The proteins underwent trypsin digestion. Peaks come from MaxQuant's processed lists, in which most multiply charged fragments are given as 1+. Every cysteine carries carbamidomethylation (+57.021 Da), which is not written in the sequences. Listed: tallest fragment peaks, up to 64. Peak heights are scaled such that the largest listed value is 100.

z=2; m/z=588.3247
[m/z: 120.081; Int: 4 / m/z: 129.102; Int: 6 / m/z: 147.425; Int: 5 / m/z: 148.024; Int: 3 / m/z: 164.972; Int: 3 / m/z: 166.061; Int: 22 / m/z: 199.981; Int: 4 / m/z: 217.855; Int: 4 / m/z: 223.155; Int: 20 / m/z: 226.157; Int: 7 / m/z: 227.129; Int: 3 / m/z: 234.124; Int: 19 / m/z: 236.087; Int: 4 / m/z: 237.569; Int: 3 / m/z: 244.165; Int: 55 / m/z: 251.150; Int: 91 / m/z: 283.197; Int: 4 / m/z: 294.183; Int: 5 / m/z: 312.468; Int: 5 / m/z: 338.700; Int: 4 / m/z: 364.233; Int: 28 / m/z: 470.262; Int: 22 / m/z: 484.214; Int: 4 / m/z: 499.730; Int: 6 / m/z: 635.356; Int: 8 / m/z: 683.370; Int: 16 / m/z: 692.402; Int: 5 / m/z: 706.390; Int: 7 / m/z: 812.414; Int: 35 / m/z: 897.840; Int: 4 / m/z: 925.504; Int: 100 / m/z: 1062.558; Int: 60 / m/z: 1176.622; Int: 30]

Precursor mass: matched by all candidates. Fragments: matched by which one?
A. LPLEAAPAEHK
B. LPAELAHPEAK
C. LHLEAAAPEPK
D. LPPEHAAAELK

C, namely LHLEAAAPEPK. Matches (b and y ions) = 2 for A, 1 for B, 10 for C and 1 for D.

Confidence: 99%
Peak assignments:
129.102	y1-H2O
223.155	a2
226.157	y2-H2O
244.165	y2
251.150	b2
364.233	b3
470.262	y4
635.356	b6
683.370	y7
706.390	b7
812.414	y8
925.504	y9
1062.558	y10